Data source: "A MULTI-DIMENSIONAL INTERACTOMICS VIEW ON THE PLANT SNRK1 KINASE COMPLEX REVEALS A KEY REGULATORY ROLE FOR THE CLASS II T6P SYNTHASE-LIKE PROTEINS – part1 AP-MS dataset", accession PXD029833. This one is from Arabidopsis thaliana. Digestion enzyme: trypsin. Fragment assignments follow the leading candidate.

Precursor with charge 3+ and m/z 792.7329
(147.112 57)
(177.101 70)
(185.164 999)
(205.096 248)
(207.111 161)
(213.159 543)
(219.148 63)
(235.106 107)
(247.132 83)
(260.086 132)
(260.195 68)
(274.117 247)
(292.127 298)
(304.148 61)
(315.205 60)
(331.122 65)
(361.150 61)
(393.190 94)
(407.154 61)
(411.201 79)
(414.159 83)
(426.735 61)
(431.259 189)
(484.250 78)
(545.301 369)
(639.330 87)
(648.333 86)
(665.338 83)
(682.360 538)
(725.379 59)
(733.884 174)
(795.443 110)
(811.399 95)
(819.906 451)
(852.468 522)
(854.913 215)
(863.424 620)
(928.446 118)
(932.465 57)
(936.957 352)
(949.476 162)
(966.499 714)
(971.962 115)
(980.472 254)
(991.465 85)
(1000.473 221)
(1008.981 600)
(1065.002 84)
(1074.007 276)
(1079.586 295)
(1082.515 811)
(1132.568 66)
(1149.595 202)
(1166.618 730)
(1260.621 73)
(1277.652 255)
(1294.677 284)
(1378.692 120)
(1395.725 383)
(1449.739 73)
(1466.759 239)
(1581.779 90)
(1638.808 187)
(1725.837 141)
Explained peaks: 147.112 is y(1) +K, 260.195 is y(2) +L, 431.259 is y(4) +GN, 545.301 is y(5) +N, 682.360 is y(6) +H, 795.443 is y(7) +L, 852.468 is y(8) +G, 426.735 is y(8)++, 966.499 is y(9) +N, 1079.586 is y(10) +L, 1166.618 is y(11) +S, 1294.677 is y(12) +Q, 1395.725 is y(13) +T, 1466.759 is y(14) +A, 733.884 is y(14)++, 1581.779 is y(15) +D, 1638.808 is y(16) +G, 819.906 is y(16)++, 1725.837 is y(17) +S, 863.424 is y(17)++, 936.957 is y(18)++ +F, 980.472 is y(19)++ +S, 1008.981 is y(20)++ +G, 213.159 is b(2) +LV, 1082.515 is b(11), 665.338 is y(6)-NH3, 949.476 is y(9)-NH3, 1149.595 is y(11)-NH3, 1277.652 is y(12)-NH3, 639.330 is y(12)-NH3++, 1378.692 is y(13)-NH3, 1449.739 is y(14)-NH3, 811.399 is y(16)-NH3++, 854.913 is y(17)-NH3++, 928.446 is y(18)-NH3++, 971.962 is y(19)-NH3++, 1000.473 is y(20)-NH3++, 1074.007 is y(21)-NH3++, 185.164 is a(2), 177.101 is int. FG-CO, 205.096 is int. FG, 207.111 is int. SF-CO, 235.106 is int. SF, 260.086 is int. SGD, 274.117 is int. FGS-H2O, 292.127 is int. FGS, 331.122 is int. SGDA, 407.154 is int. FSGD
Call: LVFGSFSGDATQSLNGLHNGNLK
Conf.: near certain
Modifications: none | Calculated monoisotopic mass: 2375.1870 Da | Error: -4.2 ppm | Cleavages seen: 20 of 22 | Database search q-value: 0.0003 | Observed mass: 2375.177 Da | Residues the ladder does not order: L1-V2, G20-N21